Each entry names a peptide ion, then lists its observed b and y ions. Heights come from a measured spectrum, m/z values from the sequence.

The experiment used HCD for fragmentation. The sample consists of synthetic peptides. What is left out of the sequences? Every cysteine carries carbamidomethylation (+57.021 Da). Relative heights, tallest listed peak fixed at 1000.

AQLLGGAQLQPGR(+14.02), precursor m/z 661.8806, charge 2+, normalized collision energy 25
    mz[189.135]=20 "y1"
    mz[200.103]=470 "b2"
    mz[246.156]=10 "y2"
    mz[313.187]=590 "b3"
    mz[343.209]=500 "y3"
    mz[426.271]=130 "b4"
    mz[449.249]=20 "y9²⁺"
    mz[471.267]=170 "y4"
    mz[483.293]=50 "b5"
    mz[505.791]=80 "y10²⁺"
    mz[540.314]=40 "b6"
    mz[562.333]=180 "y11²⁺"
    mz[584.352]=140 "y5"
    mz[611.351]=50 "b7"
    mz[626.362]=20 "y12²⁺"
    mz[712.410]=170 "y6"
    mz[739.410]=50 "b8"
    mz[783.447]=90 "y7"
    mz[840.469]=260 "y8"
    mz[852.494]=70 "b9"
    mz[897.490]=1000 "y9"
    mz[980.552]=110 "b10"
    mz[1010.574]=390 "y10"
    mz[1123.658]=200 "y11"

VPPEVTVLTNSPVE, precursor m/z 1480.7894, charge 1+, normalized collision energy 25
    mz[197.128]=30 "b2"
    mz[344.182]=110 "y3"
    mz[423.224]=380 "b4"
    mz[431.214]=50 "y4"
    mz[522.292]=90 "b5"
    mz[545.257]=20 "y5"
    mz[623.340]=300 "b6"
    mz[646.304]=50 "y6"
    mz[722.408]=570 "b7"
    mz[759.388]=250 "y7"
    mz[835.492]=850 "b8"
    mz[858.457]=70 "y8"
    mz[936.540]=260 "b9"
    mz[959.504]=90 "y9"
    mz[1050.583]=390 "b10"
    mz[1058.573]=20 "y10"
    mz[1137.615]=1000 "b11"
    mz[1234.668]=50 "b12"
    mz[1284.668]=90 "y12"
    mz[1333.736]=180 "b13"
    mz[1381.721]=140 "y13"

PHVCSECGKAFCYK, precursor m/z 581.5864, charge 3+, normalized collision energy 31
    mz[147.113]=168 "y1"
    mz[235.119]=1000 "b2"
    mz[310.176]=147 "y2"
    mz[334.187]=126 "b3"
    mz[355.650]=11 "b6²⁺"
    mz[408.707]=32 "y6²⁺"
    mz[437.218]=42 "y7²⁺"
    mz[470.207]=137 "y3"
    mz[494.218]=63 "b4"
    mz[517.233]=168 "y8²⁺"
    mz[528.224]=21 "b9²⁺"
    mz[563.742]=53 "b10²⁺"
    mz[617.275]=179 "y4"
    mz[625.271]=116 "y10²⁺"
    mz[637.276]=32 "b11²⁺"
    mz[688.312]=390 "y5"
    mz[705.286]=558 "y11²⁺"
    mz[710.293]=116 "b6"
    mz[717.292]=42 "b12²⁺"
    mz[754.820]=726 "y12²⁺"
    mz[798.823]=21 "b13²⁺"
    mz[816.407]=53 "y6"
    mz[823.350]=232 "y13²⁺"
    mz[870.323]=42 "b7"
    mz[873.429]=158 "y7"
    mz[927.345]=63 "b8"
    mz[1033.459]=105 "y8"
    mz[1162.502]=32 "y9"
    mz[1249.534]=84 "y10"
    mz[1409.565]=42 "y11"

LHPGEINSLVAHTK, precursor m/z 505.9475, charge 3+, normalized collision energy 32
    mz[147.113]=50 "y1"
    mz[248.160]=160 "y2"
    mz[251.150]=1000 "b2"
    mz[278.166]=60 "y5²⁺"
    mz[334.708]=20 "y6²⁺"
    mz[378.224]=10 "y7²⁺"
    mz[381.201]=60 "b7²⁺"
    mz[385.219]=230 "y3"
    mz[424.717]=60 "b8²⁺"
    mz[456.257]=390 "y4"
    mz[534.267]=230 "b5"
    mz[555.325]=730 "y5"
    mz[584.820]=30 "y11²⁺"
    mz[633.346]=400 "y12²⁺"
    mz[647.351]=190 "b6"
    mz[668.409]=170 "y6"
    mz[755.441]=260 "y7"
    mz[761.394]=120 "b7"
    mz[848.426]=170 "b8"
    mz[869.484]=230 "y8"
    mz[961.510]=20 "b9"
    mz[982.568]=70 "y9"
    mz[1168.632]=70 "y11"

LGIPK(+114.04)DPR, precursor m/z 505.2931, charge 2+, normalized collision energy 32
    mz[171.113]=40 "b2"
    mz[175.119]=80 "y1"
    mz[272.172]=1000 "y2"
    mz[284.197]=10 "b3"
    mz[363.698]=70 "y5²⁺"
    mz[387.199]=10 "y3"
    mz[629.337]=20 "y4"
    mz[726.389]=480 "y5"
    mz[738.414]=40 "b6"
    mz[839.473]=20 "y6"
    mz[896.495]=40 "y7"

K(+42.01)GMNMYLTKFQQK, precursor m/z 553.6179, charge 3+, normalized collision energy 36
    mz[147.113]=390 "y1"
    mz[228.134]=590 "b2"
    mz[275.171]=220 "y2"
    mz[359.175]=400 "b3"
    mz[403.230]=210 "y3"
    mz[446.766]=50 "y7²⁺"
    mz[473.218]=700 "b4"
    mz[550.298]=820 "y4"
    mz[604.258]=790 "b5"
    mz[678.393]=480 "y5"
    mz[744.871]=70 "y12²⁺"
    mz[767.321]=200 "b6"
    mz[779.441]=1000 "y6"
    mz[892.525]=540 "y7"
    mz[1055.588]=400 "y8"
    mz[1186.629]=60 "y9"

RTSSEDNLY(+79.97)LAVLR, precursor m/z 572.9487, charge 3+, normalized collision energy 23
    mz[175.119]=120 "y1"
    mz[286.200]=120 "y5²⁺"
    mz[288.203]=190 "y2"
    mz[338.648]=30 "b6²⁺"
    mz[387.271]=340 "y3"
    mz[395.670]=100 "b7²⁺"
    mz[432.220]=20 "b4"
    mz[452.212]=140 "b8²⁺"
    mz[458.309]=620 "y4"
    mz[464.257]=280 "y7²⁺"
    mz[521.278]=50 "y8²⁺"
    mz[561.263]=200 "b5"
    mz[571.393]=890 "y5"
    mz[573.727]=390 "b9²⁺"
    mz[630.269]=70 "b10²⁺"
    mz[665.787]=70 "b11²⁺"
    mz[676.290]=210 "b6"
    mz[790.333]=830 "b7"
    mz[814.422]=1000 "y6"
    mz[903.417]=390 "b8"
    mz[927.506]=130 "y7"
    mz[1146.446]=140 "b9"
    mz[1330.568]=20 "b11"

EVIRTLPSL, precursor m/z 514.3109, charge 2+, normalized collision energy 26
    mz[132.102]=190 "y1"
    mz[219.134]=50 "y2"
    mz[229.118]=90 "b2"
    mz[316.187]=960 "y3"
    mz[356.721]=50 "b6²⁺"
    mz[405.248]=70 "b7²⁺"
    mz[429.271]=20 "y4"
    mz[448.764]=30 "b8²⁺"
    mz[498.303]=30 "b4"
    mz[599.351]=60 "b5"
    mz[686.420]=100 "y6"
    mz[712.435]=1000 "b6"
    mz[799.504]=300 "y7"
    mz[896.520]=260 "b8"

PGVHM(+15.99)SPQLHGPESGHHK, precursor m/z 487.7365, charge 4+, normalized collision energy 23
    mz[147.113]=222 "y1"
    mz[269.626]=444 "b5²⁺"
    mz[283.146]=222 "y5²⁺"
    mz[284.172]=167 "y2"
    mz[313.142]=556 "b6²⁺"
    mz[367.515]=167 "b10³⁺"
    mz[386.522]=222 "b11³⁺"
    mz[391.209]=278 "b4"
    mz[396.193]=222 "y7²⁺"
    mz[424.704]=611 "y8²⁺"
    mz[425.697]=333 "b8²⁺"
    mz[441.890]=333 "y12³⁺"
    mz[461.887]=222 "b13³⁺"
    mz[482.239]=500 "b9²⁺"
    mz[493.234]=278 "y9²⁺"
    mz[519.912]=222 "y14³⁺"
    mz[549.776]=222 "y10²⁺"
    mz[550.769]=333 "b10²⁺"
    mz[555.591]=111 "b16³⁺"
    mz[565.284]=167 "y5"
    mz[579.280]=222 "b11²⁺"
    mz[598.622]=56 "y16³⁺"
    mz[601.278]=389 "b17³⁺"
    mz[617.629]=667 "y17³⁺"
    mz[625.276]=56 "b6"
    mz[662.331]=1000 "y12²⁺"
    mz[692.327]=333 "b13²⁺"
    mz[705.847]=333 "y13²⁺"
    mz[791.379]=111 "y7"
    mz[832.884]=222 "b16²⁺"
    mz[848.401]=111 "y8"